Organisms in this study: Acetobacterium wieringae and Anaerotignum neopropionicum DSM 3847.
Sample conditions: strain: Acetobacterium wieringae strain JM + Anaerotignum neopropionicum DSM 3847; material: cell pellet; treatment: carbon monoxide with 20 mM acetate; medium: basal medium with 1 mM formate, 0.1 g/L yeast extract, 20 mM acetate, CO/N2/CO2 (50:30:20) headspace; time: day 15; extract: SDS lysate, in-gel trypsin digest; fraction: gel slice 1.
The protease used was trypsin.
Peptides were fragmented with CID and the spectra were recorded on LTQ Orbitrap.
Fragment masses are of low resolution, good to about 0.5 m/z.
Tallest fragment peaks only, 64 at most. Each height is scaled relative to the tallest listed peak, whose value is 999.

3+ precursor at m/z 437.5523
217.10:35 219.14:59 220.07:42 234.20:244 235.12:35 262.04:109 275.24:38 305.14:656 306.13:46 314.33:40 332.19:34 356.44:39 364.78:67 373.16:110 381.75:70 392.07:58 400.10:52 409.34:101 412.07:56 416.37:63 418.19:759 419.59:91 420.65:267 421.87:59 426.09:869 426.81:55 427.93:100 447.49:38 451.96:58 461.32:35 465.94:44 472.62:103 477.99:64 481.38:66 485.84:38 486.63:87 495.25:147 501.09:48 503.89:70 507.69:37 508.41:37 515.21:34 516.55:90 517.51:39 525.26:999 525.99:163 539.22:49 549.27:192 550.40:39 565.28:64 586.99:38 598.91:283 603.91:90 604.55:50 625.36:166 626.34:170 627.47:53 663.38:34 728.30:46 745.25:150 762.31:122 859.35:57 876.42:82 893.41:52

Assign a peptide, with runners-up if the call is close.
NFKEENMLASK
Probability correct: 99%

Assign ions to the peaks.
217.10: y2-NH3 | 234.20: y2 | 262.04: b2 | 275.24: y5^2+ | 305.14: y3 | 332.19: y6^2+ | 381.75: b6^2+ | 418.19: y4 | 461.32: y8^2+ | 503.89: b8^2+ | 525.26: y9^2+ | 539.22: b9^2+ | 549.27: y5 | 550.40: y5 13C | 598.91: y10^2+ | 663.38: y6 | 745.25: b6-NH3 | 762.31: b6 | 893.41: b7

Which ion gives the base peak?
m/z 525.26 is assigned as y9^2+, that is, the last 9 residues (KEENMLASK), charge 2+.